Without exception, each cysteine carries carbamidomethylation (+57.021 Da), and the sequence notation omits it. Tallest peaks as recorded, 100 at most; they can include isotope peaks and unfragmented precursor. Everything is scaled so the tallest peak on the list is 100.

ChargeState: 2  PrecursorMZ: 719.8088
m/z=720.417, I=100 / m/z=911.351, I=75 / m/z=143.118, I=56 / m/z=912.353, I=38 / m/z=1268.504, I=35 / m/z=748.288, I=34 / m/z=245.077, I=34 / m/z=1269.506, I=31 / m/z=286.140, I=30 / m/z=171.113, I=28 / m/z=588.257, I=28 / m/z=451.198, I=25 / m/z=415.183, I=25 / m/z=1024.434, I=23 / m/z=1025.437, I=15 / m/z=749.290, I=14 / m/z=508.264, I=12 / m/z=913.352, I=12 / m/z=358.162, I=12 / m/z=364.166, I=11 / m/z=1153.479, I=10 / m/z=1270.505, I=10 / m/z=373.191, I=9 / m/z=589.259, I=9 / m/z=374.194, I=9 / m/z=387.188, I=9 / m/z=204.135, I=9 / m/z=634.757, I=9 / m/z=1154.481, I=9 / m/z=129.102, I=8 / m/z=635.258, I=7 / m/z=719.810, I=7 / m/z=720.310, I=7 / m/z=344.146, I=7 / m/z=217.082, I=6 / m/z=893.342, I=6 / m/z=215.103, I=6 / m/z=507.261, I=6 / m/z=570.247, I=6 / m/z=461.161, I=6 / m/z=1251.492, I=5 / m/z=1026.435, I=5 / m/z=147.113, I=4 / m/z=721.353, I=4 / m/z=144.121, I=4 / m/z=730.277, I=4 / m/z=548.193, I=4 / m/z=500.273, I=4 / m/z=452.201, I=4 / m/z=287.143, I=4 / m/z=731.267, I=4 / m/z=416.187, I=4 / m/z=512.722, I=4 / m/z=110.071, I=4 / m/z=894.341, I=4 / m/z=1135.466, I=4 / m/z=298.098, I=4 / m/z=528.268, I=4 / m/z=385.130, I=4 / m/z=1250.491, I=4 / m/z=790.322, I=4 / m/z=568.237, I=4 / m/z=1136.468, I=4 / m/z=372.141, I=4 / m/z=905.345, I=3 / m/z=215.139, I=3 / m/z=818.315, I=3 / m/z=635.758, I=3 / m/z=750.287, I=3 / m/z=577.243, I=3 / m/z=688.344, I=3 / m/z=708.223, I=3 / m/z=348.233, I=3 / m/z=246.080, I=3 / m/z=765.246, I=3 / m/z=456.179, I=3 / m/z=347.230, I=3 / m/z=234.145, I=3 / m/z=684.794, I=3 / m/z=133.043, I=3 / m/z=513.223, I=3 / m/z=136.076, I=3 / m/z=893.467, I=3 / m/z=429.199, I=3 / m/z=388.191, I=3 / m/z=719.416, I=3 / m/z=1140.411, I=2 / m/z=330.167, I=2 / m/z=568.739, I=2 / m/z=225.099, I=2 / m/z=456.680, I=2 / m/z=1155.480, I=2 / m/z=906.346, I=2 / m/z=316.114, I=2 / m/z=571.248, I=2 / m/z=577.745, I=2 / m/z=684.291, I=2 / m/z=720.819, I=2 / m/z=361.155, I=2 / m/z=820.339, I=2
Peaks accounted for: 147.113 -> y1, 204.135 -> y2, 364.166 -> y3, 451.198 -> y4, 588.257 -> y5, 748.288 -> y6, 911.351 -> y7, 456.179 -> y7^2+, 1024.434 -> y8, 512.722 -> y8^2+, 1153.479 -> y9, 577.243 -> y9^2+, 1268.504 -> y10, 634.757 -> y10^2+, 684.291 -> y11^2+, 171.113 -> b2, 286.140 -> b3, 415.183 -> b4, 528.268 -> b5, 129.102 -> y1-H2O, 570.247 -> y5-H2O, 730.277 -> y6-H2O, 731.267 -> y6-NH3, 893.342 -> y7-H2O, 1135.466 -> y9-H2O, 568.237 -> y9-H2O^2+, 1250.491 -> y10-H2O, 143.118 -> a2, 387.188 -> a4, 500.273 -> a5, 719.810 -> precursor^2+, 215.103 -> internal VD, 217.082 -> internal DE-CO, 225.099 -> internal HS, 245.077 -> internal DE, 298.098 -> internal CH, 344.146 -> internal VDE, 358.162 -> internal DEI, 385.130 -> internal CHS, 461.161 -> internal YCH, 548.193 -> internal YCHS, 110.071 -> immonium H, 133.043 -> immonium C(cam), 136.076 -> immonium Y, 144.121 -> a2 isotope, 246.080 -> internal DE isotope, 287.143 -> b3 isotope, 388.191 -> a4 isotope, 416.187 -> b4 isotope, 452.201 -> y4 isotope, 456.680 -> y7^2+ isotope, 513.223 -> y8^2+ isotope, 568.739 -> y9-H2O^2+ isotope, 571.248 -> y5-H2O isotope, 577.745 -> y9^2+ isotope, 589.259 -> y5 isotope, 635.258 -> y10^2+ isotope, 635.758 -> y10^2+ 2nd isotope, 684.794 -> y11^2+ isotope, 720.310 -> precursor^2+ isotope, 720.819 -> precursor^2+ 2nd isotope, 749.290 -> y6 isotope, 750.287 -> y6 2nd isotope, 894.341 -> y7-H2O isotope, 912.353 -> y7 isotope, 913.352 -> y7 2nd isotope, 1025.437 -> y8 isotope, 1026.435 -> y8 2nd isotope, 1136.468 -> y9-H2O isotope, 1154.481 -> y9 isotope, 1155.480 -> y9 2nd isotope, 1251.492 -> y10-H2O isotope, 1269.506 -> y10 isotope, 1270.505 -> y10 2nd isotope
Sequences that fit: {"AVDEIYCHSCGK": 0.99}
Modifications: only the fixed ones
Monoisotopic mass: 1437.6017 Da
Mass error: +0.9 ppm
Bond coverage: 11 of 11
Measured neutral mass: 1437.603 Da
Stretches of unproven order: none

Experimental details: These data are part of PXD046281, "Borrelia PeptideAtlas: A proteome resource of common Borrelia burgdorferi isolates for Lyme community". This sample is of Borreliella burgdorferi origin. Sample details: run type: fraction series; strain: B31-5A4; extract: total proteome, high pH reversed-phase fractionation; fraction: fraction 10.